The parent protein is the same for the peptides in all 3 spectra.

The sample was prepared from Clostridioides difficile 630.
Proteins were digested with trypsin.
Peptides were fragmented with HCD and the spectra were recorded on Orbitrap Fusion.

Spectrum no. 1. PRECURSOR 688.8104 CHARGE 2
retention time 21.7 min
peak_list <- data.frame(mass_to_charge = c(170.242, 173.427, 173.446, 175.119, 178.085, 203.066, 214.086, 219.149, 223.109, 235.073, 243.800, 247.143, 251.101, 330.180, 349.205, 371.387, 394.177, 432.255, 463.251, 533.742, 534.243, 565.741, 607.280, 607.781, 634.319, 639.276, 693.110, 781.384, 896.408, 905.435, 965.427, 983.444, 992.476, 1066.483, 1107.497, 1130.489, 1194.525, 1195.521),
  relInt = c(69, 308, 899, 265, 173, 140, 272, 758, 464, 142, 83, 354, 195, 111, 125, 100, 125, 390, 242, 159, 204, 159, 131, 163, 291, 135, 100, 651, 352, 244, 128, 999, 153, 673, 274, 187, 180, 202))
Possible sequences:
* VFM[Oxidation]SDFSDKER: 99%
Fragment annotation:
175.119 → y1
203.066 → internal SD
219.149 → a2
235.073 → internal M[Oxidation]S
247.143 → b2
330.180 → b3-CH4SO
394.177 → b3
432.255 → y3
533.742 → y9-CH4SO²⁺
534.243 → y9-CH4SO²⁺ isotope
565.741 → y9²⁺
607.280 → y10-CH4SO²⁺
607.781 → y10-CH4SO²⁺ isotope
634.319 → y5
639.276 → y10²⁺
781.384 → y6
896.408 → y7
965.427 → y8-H2O
983.444 → y8
1066.483 → y9-CH4SO

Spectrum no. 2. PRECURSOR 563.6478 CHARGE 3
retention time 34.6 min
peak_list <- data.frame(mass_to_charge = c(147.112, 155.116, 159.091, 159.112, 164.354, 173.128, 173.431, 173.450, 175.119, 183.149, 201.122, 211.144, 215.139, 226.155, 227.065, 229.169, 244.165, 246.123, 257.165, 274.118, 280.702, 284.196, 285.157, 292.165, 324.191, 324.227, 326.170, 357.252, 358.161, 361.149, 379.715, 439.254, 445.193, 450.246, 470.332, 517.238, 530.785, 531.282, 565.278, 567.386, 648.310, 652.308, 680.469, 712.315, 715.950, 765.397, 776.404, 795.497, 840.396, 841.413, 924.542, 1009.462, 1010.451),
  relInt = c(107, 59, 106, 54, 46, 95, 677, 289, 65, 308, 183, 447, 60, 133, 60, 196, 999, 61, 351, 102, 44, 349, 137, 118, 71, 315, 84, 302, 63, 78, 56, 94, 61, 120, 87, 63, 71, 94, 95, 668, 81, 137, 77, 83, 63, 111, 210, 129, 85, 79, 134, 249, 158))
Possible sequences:
* YKSWSLEDLPILPK: 99%
Fragment annotation:
147.112 → y1
159.091 → immonium W
173.128 → internal SL-CO
183.149 → internal LP-CO
201.122 → internal SL
211.144 → internal LP
226.155 → y2-H2O
244.165 → y2
246.123 → internal SW-CO
274.118 → internal SW
284.196 → y5²⁺
292.165 → b2
324.227 → internal LPI
326.170 → internal DLP
357.252 → y3
358.161 → internal LED
361.149 → internal SWS
439.254 → internal DLPI
445.193 → internal SLED
470.332 → y4
565.278 → b4
567.386 → y5
652.308 → b5
680.469 → y6
765.397 → b6
795.497 → y7
924.542 → y8
1009.462 → b8

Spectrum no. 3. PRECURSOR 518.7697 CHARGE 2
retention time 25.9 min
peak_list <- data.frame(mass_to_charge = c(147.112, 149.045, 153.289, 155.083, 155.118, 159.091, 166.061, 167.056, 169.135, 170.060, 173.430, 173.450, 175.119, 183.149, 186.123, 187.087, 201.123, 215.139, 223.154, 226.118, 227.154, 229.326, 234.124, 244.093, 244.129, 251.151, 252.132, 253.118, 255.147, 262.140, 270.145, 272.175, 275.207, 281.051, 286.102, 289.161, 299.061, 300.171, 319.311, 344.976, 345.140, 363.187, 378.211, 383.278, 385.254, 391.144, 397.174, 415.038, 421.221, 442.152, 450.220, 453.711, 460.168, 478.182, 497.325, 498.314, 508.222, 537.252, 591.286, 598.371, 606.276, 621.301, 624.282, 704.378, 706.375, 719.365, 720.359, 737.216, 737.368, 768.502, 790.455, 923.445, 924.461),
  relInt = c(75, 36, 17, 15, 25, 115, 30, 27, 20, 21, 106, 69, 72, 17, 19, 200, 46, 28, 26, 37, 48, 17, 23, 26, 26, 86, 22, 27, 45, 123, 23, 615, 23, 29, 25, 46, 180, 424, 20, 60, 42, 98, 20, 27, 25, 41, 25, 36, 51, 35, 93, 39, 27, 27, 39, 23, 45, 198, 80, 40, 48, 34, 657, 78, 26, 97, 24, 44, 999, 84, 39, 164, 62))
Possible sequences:
* LWISSSTDK: 99%
Fragment annotation:
147.112 → y1
159.091 → immonium W
201.123 → internal IS
244.129 → y2-H2O
262.140 → y2
272.175 → a2
300.171 → b2
363.187 → y3
391.144 → internal SSTD
450.220 → y4
453.711 → y8-NH3²⁺
537.252 → y5
606.276 → y6-H2O
624.282 → y6
719.365 → y7-H2O
737.368 → y7
923.445 → y8

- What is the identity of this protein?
  DNA topoisomerase 3 (topB2, Q185E5).

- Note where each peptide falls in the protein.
  YKSWSLEDLPILPK (58-71), LWISSSTDK (130-138), VFMSDFSDKER (378-388).

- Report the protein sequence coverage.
  34 of 706 residues covered (5%).